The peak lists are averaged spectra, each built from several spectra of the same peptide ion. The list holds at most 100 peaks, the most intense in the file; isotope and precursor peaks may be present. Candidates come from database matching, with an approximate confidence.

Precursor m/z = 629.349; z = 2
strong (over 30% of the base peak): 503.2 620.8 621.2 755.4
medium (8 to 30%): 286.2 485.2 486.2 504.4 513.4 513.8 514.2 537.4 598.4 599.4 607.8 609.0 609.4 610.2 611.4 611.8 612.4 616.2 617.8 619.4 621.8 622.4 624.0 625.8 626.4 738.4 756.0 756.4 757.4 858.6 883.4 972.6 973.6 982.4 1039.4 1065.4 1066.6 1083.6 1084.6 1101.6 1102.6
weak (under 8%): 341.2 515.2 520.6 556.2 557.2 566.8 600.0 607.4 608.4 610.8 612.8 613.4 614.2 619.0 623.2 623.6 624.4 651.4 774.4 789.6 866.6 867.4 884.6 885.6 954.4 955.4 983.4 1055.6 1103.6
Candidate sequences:
1. RENLLEQVTR	confident, 99%
Modifications: none
Elemental formula: C52H92N18O18
Explained intensity: 46%
Cleavages seen: 9 of 9
Assigned peaks:
286.2  b2
503.2  y4
504.4  y4 M+1
513.4  b4
598.4  a5
609.4  b5-NH3
620.8  precursor-H2O++
621.2  precursor-NH3++
626.4  b5
738.4  b6-NH3
755.4  b6
858.6  y7
866.6  b7-NH3
883.4  b7
884.6  b7 M+1
972.6  y8
973.6  y8 M+1
982.4  b8
983.4  b8 M+1
1055.6  a9
1083.6  b9
1101.6  y9

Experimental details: organism=Danio rerio. For these spectra the fragmentation method was CID. The fragment scans are low resolution (about ±0.5 m/z).